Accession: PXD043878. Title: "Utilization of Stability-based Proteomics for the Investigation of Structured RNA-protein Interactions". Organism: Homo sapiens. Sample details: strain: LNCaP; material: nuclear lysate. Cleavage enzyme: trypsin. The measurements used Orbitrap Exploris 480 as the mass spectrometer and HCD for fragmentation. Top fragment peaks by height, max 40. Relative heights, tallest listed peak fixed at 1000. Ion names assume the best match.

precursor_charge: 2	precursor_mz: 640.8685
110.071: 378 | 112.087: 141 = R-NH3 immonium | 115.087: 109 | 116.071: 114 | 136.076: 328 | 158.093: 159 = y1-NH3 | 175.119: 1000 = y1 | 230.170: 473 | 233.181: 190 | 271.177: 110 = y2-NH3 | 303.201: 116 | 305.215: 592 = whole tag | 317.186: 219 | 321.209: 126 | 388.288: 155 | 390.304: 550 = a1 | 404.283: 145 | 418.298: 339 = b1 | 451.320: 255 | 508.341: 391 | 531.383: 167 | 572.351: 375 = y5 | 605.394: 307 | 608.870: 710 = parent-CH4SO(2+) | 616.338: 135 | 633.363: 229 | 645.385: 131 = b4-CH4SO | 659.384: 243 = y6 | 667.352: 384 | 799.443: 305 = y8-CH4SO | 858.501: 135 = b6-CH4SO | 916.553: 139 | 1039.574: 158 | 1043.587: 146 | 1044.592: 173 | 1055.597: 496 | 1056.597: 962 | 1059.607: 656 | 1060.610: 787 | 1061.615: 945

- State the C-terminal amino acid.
  It is arginine (R).

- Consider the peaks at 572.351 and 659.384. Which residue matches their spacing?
  A residue mass of 87.032, that of serine (S), matches the observed gap of 87.033.

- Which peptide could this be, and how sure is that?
  [TMTpro]-IGM[Oxidation]SVNAIR
Reliability: 99%